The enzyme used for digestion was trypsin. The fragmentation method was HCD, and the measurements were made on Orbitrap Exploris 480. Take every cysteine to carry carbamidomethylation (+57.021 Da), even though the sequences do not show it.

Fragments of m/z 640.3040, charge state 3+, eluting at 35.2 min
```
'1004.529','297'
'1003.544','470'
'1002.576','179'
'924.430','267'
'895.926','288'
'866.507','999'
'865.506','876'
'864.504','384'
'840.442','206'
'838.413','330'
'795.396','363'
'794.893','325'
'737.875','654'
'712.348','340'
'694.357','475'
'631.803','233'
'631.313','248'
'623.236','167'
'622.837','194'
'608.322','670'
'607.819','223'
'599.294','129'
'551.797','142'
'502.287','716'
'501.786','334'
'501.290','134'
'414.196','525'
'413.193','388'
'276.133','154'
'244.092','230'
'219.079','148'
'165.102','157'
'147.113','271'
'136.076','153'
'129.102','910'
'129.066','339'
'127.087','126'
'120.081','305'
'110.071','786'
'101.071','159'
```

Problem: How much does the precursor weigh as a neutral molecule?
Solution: (m/z − 1.00728) × 3 = 1917.890 Da.

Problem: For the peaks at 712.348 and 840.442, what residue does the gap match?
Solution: Observed difference: 128.094. Matching residue: lysine (K). Residue mass: 128.095.

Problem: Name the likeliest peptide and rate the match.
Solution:
1. AGDSNSGDIVYKGTHNQR: 0.99

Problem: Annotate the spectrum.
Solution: a2 101.071 | Imm-H 110.071 | b2 129.066 | Imm-Y 136.076 | b3 244.092 | y9++ 551.797 | y12++ 694.357 | y6 712.348 | y13++ 737.875 | y14++ 794.893 | y14++ M+1 795.396 | y15++ 838.413 | y7 840.442 | y16++ 895.926 | y17++ 924.430

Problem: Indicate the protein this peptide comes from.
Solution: TonB-dependent receptor (DWX27_16270, A0AAQ0LKZ7, Bacteroides intestinalis), residues 902 to 919.

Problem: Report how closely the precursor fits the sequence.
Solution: Error -1.4 ppm vs. calculated m/z 640.3049.

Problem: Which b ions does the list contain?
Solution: b2 and b3.